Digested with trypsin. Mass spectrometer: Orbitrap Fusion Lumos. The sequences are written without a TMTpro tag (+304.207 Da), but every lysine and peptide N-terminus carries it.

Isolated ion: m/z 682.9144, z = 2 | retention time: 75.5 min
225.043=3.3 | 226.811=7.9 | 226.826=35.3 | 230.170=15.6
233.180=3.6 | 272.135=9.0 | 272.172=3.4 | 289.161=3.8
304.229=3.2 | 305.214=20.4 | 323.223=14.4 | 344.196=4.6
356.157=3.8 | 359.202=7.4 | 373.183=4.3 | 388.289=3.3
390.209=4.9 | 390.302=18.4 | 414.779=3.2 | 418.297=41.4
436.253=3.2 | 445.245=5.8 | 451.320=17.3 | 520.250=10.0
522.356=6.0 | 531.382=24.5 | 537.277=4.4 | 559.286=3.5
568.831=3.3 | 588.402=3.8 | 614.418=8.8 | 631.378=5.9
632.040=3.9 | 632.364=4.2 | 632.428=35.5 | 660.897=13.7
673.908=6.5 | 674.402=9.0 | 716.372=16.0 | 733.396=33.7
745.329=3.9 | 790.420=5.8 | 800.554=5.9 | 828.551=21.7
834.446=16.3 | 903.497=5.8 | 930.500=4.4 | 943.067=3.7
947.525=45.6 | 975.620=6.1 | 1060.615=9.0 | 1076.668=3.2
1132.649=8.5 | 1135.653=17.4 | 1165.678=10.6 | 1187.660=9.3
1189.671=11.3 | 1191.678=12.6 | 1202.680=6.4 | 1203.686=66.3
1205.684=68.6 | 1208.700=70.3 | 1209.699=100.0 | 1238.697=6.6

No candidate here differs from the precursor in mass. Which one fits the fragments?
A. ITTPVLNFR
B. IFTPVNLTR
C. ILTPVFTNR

Answer: C, ILTPVFTNR.

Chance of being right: 99%
Peak identities: 272.135 [y2-NH3] | 289.161 [y2] | 305.214 [tag ion] | 344.196 [internal PVF] | 373.183 [y3-NH3] | 390.209 [y3] | 390.302 [a1] | 418.297 [b1] | 445.245 [internal TPVF] | 520.250 [y4-NH3] | 531.382 [b2] | 537.277 [y4] | 559.286 [internal PVFTN] | 614.418 [b3-H2O] | 632.428 [b3] | 673.908 [precursor-H2O++] | 674.402 [precursor-NH3++] | 716.372 [y6-NH3] | 733.396 [y6] | 800.554 [a5] | 828.551 [b5] | 834.446 [y7] | 930.500 [y8-NH3] | 947.525 [y8] | 975.620 [b6] | 1076.668 [b7]